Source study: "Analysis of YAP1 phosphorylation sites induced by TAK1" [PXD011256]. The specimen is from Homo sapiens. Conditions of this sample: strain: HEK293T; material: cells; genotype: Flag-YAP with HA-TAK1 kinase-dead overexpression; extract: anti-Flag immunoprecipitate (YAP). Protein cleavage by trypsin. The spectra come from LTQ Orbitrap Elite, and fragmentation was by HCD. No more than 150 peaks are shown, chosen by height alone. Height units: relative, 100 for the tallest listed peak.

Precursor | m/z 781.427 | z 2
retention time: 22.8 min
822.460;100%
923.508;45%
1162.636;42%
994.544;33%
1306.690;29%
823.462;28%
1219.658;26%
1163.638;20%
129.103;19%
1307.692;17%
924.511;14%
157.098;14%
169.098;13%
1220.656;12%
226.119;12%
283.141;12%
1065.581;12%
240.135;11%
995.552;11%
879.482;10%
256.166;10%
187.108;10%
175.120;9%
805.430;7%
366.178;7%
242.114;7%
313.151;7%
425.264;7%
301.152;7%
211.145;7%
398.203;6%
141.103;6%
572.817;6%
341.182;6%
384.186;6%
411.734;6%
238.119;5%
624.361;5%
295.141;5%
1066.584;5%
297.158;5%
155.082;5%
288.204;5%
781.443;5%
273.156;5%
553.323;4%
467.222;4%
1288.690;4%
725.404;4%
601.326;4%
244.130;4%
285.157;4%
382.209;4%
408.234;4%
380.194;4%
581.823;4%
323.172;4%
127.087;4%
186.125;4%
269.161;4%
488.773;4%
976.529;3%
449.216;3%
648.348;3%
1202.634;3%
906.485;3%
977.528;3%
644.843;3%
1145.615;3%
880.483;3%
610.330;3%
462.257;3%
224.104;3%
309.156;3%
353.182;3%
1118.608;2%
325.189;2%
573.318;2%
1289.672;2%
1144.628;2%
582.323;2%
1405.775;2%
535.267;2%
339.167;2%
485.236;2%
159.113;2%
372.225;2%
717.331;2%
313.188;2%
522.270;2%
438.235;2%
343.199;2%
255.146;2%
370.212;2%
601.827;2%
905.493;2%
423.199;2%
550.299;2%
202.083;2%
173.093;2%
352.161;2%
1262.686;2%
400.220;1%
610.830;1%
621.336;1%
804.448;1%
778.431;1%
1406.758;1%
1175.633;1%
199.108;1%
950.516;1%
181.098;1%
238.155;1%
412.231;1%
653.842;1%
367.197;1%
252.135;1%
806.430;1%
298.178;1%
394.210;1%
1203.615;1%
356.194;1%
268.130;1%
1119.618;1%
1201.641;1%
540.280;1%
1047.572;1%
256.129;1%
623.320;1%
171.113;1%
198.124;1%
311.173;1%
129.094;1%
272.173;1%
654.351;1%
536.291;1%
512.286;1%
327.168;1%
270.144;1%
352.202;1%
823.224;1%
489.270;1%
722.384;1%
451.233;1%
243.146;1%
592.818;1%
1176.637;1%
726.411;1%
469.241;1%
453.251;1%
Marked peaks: 127.087 -> internal GP-CO, 129.103 -> a2, 141.103 -> internal PA-CO, 155.082 -> internal GP, 157.098 -> b2, 159.113 -> internal VS-CO, 169.098 -> internal PA, 171.113 -> internal TP-CO, 173.093 -> internal AT, 175.120 -> y1, 181.098 -> internal TP-H2O, 187.108 -> internal VS, 199.108 -> internal TP, 224.104 -> internal SGP-H2O, 226.119 -> internal GPA, 238.155 -> b3-H2O, 240.135 -> internal PAA, 242.114 -> internal SGP, 244.130 -> internal VSG, 252.135 -> internal ATP-H2O, 256.166 -> b3, 270.144 -> internal ATP, 283.141 -> internal TAQ-H2O, 288.204 -> y2, 297.158 -> internal GPAA, 301.152 -> internal TAQ, 313.151 -> internal SGPA, 325.189 -> b4-H2O, 341.182 -> internal VSGP, 343.199 -> b4, 372.225 -> a5, 382.209 -> b5-H2O, 398.203 -> internal PTAQ, 400.220 -> b5, 408.234 -> y3-NH3, 425.264 -> y3, 438.235 -> internal PAATP, 453.251 -> y8-H2O²⁺, 462.257 -> y8²⁺, 488.773 -> y9-H2O²⁺, 489.270 -> y9-H2O²⁺ isotope, 535.267 -> internal PTAQH, 536.291 -> y4-NH3, 550.299 -> b7-H2O, 553.323 -> y4, 572.817 -> y11-H2O²⁺, 573.318 -> y11-H2O²⁺ isotope, 581.823 -> y11²⁺, 582.323 -> y11²⁺ isotope, 601.326 -> y12-H2O²⁺, 601.827 -> y12-H2O²⁺ isotope, 610.330 -> y12²⁺, 610.830 -> y12²⁺ isotope, 621.336 -> b8-H2O, 624.361 -> y5, 644.843 -> y13-H2O²⁺, 648.348 -> internal PTAQHL, 653.842 -> y13²⁺, 722.384 -> b9-H2O, 725.404 -> y6, 726.411 -> y6 isotope, 804.448 -> y7-H2O, 805.430 -> y7-NH3, 806.430 -> y7-NH3 isotope, 822.460 -> y7, 823.462 -> y7 isotope, 905.493 -> y8-H2O, 906.485 -> y8-NH3, 923.508 -> y8, 924.511 -> y8 isotope, 976.529 -> y9-H2O, 977.528 -> y9-H2O isotope, 994.544 -> y9, 995.552 -> y9 isotope, 1047.572 -> y10-H2O, 1065.581 -> y10, 1066.584 -> y10 isotope, 1144.628 -> y11-H2O, 1145.615 -> y11-NH3, 1162.636 -> y11, 1163.638 -> y11 isotope, 1201.641 -> y12-H2O, 1202.634 -> y12-NH3, 1219.658 -> y12, 1220.656 -> y12 isotope, 1288.690 -> y13-H2O, 1289.672 -> y13-NH3, 1306.690 -> y13, 1307.692 -> y13 isotope
Suggested sequence: GVVSGPAATPTAQHLR
ID confidence: 99%
Modifications: none | Chemical formula: C67H112N22O21 | Calculated mass: 1560.8372 Da | Share of listed intensity explained: 83% | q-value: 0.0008 | From protein: Transcriptional coactivator YAP1 (YAP1, P46937) | Protein positions: 146-161 | Species: Homo sapiens | Measured neutral mass: 1560.839 Da | Specificity: one end was not made by the enzyme